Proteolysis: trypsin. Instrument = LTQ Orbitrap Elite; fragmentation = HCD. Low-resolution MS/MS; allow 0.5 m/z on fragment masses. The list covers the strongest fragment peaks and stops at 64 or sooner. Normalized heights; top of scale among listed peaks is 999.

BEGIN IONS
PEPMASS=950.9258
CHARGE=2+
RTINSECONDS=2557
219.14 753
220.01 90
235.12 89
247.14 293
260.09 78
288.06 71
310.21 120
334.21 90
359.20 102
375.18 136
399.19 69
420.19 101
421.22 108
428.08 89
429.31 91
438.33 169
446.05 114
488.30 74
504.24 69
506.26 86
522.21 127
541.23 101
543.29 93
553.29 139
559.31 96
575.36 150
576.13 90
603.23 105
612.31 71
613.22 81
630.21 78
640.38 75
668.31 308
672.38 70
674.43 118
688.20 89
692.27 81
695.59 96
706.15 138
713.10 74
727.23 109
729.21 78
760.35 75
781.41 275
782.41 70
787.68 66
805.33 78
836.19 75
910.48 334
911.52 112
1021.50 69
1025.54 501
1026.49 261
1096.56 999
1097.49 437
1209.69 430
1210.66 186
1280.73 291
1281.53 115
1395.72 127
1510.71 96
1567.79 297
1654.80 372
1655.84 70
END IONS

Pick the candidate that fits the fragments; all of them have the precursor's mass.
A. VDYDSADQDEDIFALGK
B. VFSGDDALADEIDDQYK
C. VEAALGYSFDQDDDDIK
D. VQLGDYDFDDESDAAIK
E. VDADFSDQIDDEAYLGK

B

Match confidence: 99%
Annotated peaks: 219.14 [a2]; 247.14 [b2]; 310.21 [y2]; 334.21 [b3]; 421.22 [y3-NH3]; 438.33 [y3]; 488.30 [b5-H2O]; 504.24 [y8-H2O^2+]; 506.26 [b5]; 553.29 [y4]; 603.23 [b6-H2O]; 668.31 [y5]; 674.43 [b7-H2O]; 692.27 [b7]; 781.41 [y6]; 782.41 [y6 M+1]; 805.33 [b8]; 910.48 [y7]; 911.52 [y7 M+1]; 1025.54 [y8]; 1026.49 [y8 M+1]; 1096.56 [y9]; 1097.49 [y9 M+1]; 1209.69 [y10]; 1210.66 [y10 M+1]; 1280.73 [y11]; 1281.53 [y11 M+1]; 1395.72 [y12]; 1510.71 [y13]; 1567.79 [y14]; 1654.80 [y15]; 1655.84 [y15 M+1]